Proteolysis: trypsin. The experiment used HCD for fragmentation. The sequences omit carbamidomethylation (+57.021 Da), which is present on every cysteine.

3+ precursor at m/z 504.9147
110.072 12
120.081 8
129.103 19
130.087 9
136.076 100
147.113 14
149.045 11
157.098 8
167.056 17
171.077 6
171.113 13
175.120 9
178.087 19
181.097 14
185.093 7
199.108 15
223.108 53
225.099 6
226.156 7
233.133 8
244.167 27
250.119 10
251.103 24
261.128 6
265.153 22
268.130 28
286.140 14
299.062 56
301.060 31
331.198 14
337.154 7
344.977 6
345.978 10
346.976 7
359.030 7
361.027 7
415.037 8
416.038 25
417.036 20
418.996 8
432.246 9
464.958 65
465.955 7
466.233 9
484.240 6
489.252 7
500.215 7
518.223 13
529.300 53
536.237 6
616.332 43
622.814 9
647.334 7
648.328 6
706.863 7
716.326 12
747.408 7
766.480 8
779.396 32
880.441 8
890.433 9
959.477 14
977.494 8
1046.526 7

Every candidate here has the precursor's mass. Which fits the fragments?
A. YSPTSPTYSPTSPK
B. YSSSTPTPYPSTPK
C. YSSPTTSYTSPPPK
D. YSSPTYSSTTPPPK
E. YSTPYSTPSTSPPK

YSPTSPTYSPTSPK, labeled A.

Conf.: near certain
Peak identities: {"y1": 147.113, "y2": 244.167, "y3": 331.198, "y4": 432.246, "y5": 529.300, "y5(2+)": 265.153, "y6": 616.332, "y7": 779.396, "y8": 880.441, "y9": 977.494, "y9(2+)": 489.252, "b2": 251.103, "b5": 536.237, "y1-H2O": 129.103, "y1-NH3": 130.087, "y2-H2O": 226.156, "y3-H2O(2+)": 157.098, "y9-H2O": 959.477, "y10-H2O": 1046.526, "y12-H2O(2+)": 622.814, "b5-H2O": 518.223, "b7-H2O": 716.326, "a2": 223.108, "internal PT-CO": 171.113, "internal PT-H2O": 181.097, "internal SP": 185.093, "internal PT": 199.108, "internal SPT-H2O": 268.130, "internal SPT": 286.140, "internal PTSPT": 484.240, "immonium Y": 136.076}